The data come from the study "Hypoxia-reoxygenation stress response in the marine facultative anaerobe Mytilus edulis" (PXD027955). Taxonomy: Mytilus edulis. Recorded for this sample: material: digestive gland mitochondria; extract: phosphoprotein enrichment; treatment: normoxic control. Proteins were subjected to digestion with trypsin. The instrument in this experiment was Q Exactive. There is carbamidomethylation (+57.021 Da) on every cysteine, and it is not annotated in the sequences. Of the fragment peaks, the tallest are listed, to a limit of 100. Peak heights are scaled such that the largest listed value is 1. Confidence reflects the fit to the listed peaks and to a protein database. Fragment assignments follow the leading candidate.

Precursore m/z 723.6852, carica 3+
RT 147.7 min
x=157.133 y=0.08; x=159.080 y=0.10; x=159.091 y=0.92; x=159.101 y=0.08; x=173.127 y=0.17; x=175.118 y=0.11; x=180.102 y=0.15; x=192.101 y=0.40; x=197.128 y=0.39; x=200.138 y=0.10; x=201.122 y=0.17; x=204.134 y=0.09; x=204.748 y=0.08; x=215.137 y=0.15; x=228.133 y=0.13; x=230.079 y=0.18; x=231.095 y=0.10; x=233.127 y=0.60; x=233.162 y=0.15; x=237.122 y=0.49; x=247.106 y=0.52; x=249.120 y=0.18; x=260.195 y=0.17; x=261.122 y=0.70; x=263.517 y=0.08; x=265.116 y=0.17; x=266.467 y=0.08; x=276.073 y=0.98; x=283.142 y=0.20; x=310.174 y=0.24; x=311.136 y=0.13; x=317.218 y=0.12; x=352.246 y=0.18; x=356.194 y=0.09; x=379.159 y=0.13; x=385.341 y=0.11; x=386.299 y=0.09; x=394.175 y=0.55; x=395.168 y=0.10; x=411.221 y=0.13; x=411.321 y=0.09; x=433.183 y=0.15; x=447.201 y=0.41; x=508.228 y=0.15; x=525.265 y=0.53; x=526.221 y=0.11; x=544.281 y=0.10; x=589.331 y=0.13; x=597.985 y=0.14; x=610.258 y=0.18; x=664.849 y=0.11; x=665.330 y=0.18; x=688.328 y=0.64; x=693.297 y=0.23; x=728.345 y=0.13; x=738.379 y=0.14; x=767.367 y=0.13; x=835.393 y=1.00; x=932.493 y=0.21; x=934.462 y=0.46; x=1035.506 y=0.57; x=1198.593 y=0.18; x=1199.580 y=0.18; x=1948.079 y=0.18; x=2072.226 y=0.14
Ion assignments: 310.174 [y2], 411.221 [y3], 688.328 [y5], 835.393 [y6], 934.462 [y7], 1035.506 [y8], 265.116 [b2], 525.265 [b4], 247.106 [b2-H2O], 394.175 [b3-H2O], 767.367 [b6-H2O], 237.122 [a2], 173.127 [int(TV-CO)], 201.122 [int(TV)], 233.127 [int(PY-CO)], 249.120 [int(TF)], 261.122 [int(PY)], 283.142 [int(FY-CO)], 311.136 [int(FY)], 379.159 [int(YNT)], 447.201 [int(PYW)], 610.258 [int(PYWY)], 159.091 [W immonium]
Candidate peptides: {"YTFLPYWYTVFYNTYK": "99%"}
Modifications: none; Formula: C112H141N19O26; Share of listed intensity explained: 57%; Cleavages seen: 8 of 15; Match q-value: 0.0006; Protein match: Glucosidase II subunit alpha (MEDL_10364, A0A8S3QER1); Observed mass: 2168.034 Da; Order taken from the database: Y1-T2, F3-L4, P5-Y8, Y12-N13, Y15-K16